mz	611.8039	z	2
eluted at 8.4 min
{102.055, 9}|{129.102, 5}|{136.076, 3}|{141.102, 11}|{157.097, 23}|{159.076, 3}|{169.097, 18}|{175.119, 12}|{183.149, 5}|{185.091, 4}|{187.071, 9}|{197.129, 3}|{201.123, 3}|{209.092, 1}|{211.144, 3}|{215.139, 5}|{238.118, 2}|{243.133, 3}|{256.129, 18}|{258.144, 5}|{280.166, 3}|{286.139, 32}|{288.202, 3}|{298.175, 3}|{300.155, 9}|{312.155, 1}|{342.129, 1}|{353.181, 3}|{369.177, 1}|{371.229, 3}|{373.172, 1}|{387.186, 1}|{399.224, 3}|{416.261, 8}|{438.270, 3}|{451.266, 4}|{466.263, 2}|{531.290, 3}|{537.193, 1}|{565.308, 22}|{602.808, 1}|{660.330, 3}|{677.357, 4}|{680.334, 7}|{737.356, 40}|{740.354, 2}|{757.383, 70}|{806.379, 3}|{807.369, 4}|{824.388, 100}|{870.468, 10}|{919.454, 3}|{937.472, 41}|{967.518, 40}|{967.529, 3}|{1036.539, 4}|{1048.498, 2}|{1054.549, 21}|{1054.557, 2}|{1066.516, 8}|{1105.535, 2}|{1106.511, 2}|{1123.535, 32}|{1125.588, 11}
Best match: VGELSGDNYLR (0.99)
Error: -4.7 ppm
Cleavages seen: 10 of 10
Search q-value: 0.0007
Neutral mass: 1221.593 Da
Annotation:
102.06	imm(E)
129.10	a2
136.08	imm(Y)
157.10	b2
159.08	internal GE-CO
175.12	y1
187.07	internal GE
201.12	internal LS
215.14	internal EL-CO
243.13	internal EL
258.14	a3
286.14	b3
288.20	y2
300.16	internal GEL
369.18	y6 2+
371.23	a4
373.17	internal LSGD
387.19	internal GELS
399.22	b4
451.27	y3
565.31	y4
680.33	y5
737.36	y6
806.38	y7-H2O
807.37	y7-NH3
824.39	y7
919.45	y8-H2O
937.47	y8
1048.50	b10
1066.52	y9
1105.54	y10-H2O
1106.51	y10-NH3
1123.54	y10

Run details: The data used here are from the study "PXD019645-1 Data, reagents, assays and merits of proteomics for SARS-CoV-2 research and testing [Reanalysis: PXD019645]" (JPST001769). Protein cleavage by trypsin. Spectrometer: Orbitrap Fusion Lumos.